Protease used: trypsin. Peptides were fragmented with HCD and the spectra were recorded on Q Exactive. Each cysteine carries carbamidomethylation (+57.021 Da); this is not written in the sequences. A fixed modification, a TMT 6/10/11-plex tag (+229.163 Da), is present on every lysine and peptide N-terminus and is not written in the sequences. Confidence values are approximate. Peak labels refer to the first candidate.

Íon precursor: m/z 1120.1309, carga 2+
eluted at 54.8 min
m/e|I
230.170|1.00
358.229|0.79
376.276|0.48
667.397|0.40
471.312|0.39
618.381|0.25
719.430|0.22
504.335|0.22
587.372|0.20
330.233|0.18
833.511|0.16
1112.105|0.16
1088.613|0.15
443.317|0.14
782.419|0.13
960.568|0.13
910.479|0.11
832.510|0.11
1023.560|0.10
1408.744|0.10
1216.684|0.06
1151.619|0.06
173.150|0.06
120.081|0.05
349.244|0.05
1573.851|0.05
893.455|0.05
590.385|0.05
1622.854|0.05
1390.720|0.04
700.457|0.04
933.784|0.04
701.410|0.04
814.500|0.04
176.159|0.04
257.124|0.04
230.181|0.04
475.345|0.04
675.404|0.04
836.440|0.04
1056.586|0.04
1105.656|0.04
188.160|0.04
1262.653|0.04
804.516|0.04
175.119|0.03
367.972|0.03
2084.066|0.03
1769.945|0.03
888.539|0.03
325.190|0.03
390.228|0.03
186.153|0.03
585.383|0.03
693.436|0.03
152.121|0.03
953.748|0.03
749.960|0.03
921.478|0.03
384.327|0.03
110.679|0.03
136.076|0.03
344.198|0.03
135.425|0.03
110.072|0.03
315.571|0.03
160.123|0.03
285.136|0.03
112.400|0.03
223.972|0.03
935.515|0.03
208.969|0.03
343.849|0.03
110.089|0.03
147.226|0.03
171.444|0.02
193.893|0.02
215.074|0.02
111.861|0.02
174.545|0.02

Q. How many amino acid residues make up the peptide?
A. Residue count: 14.

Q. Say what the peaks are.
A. 120.081: imm(F); 136.076: imm(Y); 230.170: whole tag; 257.124: int QQ; 330.233: a1; 358.229: b1; 376.276: y1; 443.317: a2; 471.312: b2; 504.335: y2; 590.385: a3; 618.381: b3; 667.397: y3; 701.410: b4-H2O; 719.430: b4; 782.419: y4; 804.516: a5; 814.500: b5-H2O; 832.510: b5; 893.455: y5-NH3; 910.479: y5; 960.568: b6; 1023.560: y6; 1088.613: b7; 1151.619: y7; 1216.684: b8; 1262.653: y8-NH3; 1390.720: y9-NH3

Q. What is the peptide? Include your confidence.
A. QIFTLQQQLQDYQK
Confidence in the match: 99%

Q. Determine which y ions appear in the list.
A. y1, y2, y3, y4, y5, y6 and y7.

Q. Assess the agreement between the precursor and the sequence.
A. Since the calculated m/z is 1120.1280, the error works out to +2.6 ppm.

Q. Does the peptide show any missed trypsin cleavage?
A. Count: 0.